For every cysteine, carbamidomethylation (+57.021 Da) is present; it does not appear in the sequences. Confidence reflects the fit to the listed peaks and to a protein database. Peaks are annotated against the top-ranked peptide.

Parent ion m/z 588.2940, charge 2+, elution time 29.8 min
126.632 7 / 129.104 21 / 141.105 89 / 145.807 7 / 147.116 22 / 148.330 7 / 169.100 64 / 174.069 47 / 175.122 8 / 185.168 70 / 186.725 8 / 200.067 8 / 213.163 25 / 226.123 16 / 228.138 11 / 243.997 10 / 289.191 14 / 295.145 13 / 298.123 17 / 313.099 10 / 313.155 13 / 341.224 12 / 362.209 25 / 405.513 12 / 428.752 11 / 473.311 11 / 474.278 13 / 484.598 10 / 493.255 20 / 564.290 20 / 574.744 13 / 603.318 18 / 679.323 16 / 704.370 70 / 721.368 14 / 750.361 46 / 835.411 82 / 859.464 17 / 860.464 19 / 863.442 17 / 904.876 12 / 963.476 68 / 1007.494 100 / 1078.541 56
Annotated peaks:
y(10)+	1007.494
a(2)+	141.105
b(2)+	169.100
y(11)+	1078.541
y(7)+	750.361
y(3)+	362.209
y(1)+	147.116
y(1)-H2O+	129.104
y(4)+	493.255
y(5)+	564.290
y(8)+	863.442
y(6)+	679.323
b(3)+	226.123
b(4)-H2O+	295.145
b(4)+	313.155
Peptide call: PAGSLADAMSQK
Est. probability: 99%
Other contenders: n/a
Precursor mass error: +7.0 ppm; Taxon: Homo sapiens; Observed mass: 1174.573 Da

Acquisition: The sample was sourced from Homo sapiens. Frag. method: HCD.